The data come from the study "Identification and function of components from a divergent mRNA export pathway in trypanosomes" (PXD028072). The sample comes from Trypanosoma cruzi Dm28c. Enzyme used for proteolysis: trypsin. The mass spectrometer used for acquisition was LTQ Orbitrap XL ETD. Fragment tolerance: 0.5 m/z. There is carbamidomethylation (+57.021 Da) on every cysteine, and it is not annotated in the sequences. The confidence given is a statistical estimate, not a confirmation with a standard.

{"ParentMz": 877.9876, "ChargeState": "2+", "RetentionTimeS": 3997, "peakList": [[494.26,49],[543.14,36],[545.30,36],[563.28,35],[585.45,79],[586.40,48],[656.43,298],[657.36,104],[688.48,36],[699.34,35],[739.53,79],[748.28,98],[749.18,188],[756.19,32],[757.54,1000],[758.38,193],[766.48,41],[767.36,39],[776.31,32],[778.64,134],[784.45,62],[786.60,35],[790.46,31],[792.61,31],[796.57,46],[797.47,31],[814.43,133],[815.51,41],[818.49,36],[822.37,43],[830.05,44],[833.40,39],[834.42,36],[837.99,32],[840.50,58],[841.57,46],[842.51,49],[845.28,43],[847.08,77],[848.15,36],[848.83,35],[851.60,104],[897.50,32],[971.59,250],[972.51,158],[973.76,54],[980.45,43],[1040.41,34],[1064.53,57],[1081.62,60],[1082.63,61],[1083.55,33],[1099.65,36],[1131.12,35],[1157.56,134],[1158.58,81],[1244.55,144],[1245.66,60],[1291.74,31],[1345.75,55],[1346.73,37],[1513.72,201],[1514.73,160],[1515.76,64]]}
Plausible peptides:
1) QLPATSWLTTPIDIAK	0.99
Mods: none
Chemical formula: C81H131N19O24
Calculated mass: 1753.9614 Da
Share of listed intensity explained: 65%
Cleavages seen: 9 of 15
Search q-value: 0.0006
Organism: Trypanosoma cruzi
Residues the ladder does not order: P3-A4, P11-K16
What each peak is:
m/z 494.26: b5-NH3
m/z 656.43: y6
m/z 657.36: y6 13C
m/z 739.53: y7-H2O
m/z 757.54: y7
m/z 758.38: y7 13C
m/z 766.48: b7-H2O
m/z 784.45: b7
m/z 814.43: y15++
m/z 840.50: y8-H2O
m/z 897.50: b8
m/z 971.59: y9
m/z 972.51: y9 13C
m/z 980.45: b9-H2O
m/z 1081.62: b10-H2O
m/z 1082.63: b10-NH3
m/z 1083.55: b10-NH3 13C
m/z 1099.65: b10
m/z 1157.56: y10
m/z 1158.58: y10 13C
m/z 1244.55: y11
m/z 1245.66: y11 13C
m/z 1291.74: b12-H2O
m/z 1345.75: y12
m/z 1346.73: y12 13C
m/z 1513.72: y14
m/z 1514.73: y14 13C